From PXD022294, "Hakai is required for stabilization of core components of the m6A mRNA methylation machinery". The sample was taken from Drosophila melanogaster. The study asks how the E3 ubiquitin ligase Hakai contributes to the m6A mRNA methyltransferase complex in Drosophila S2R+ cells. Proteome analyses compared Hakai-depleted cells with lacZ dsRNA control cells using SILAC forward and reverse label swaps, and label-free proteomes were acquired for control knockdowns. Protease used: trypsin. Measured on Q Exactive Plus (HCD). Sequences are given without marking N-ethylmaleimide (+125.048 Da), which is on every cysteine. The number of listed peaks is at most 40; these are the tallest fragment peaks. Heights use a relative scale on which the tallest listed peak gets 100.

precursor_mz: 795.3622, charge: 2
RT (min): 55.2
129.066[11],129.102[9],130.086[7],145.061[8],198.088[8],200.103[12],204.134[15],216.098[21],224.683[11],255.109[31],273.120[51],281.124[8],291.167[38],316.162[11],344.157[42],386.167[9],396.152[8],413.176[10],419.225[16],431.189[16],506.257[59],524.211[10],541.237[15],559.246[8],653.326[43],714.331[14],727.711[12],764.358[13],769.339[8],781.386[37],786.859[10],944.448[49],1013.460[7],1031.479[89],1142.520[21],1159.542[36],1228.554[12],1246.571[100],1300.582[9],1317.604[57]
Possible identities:
#1 GSQASQSYQFSQSGK | confident
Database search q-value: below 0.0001
From protein: SD03094p (mop, Q960G3)
Location: 1228-1242
Order taken from the database: G1-S2, G14-K15
Assignments:
ion	m/z
y1-H2O	129.102
y1-NH3	130.086
b2	145.061
int(SQ-H2O)	198.088
int(QA)	200.103
y2	204.134
int(SQ)	216.098
b3-H2O	255.109
b3	273.120
y3	291.167
a4	316.162
b4	344.157
b5-H2O	413.176
y4	419.225
b5	431.189
y5	506.257
b6-H2O	541.237
b6	559.246
y6	653.326
y13-H2O^2	714.331
y7-NH3	764.358
y7	781.386
y8	944.448
y9-H2O	1013.460
y9	1031.479
y10-NH3	1142.520
y10	1159.542
y11-H2O	1228.554
y11	1246.571
y12-NH3	1300.582
y12	1317.604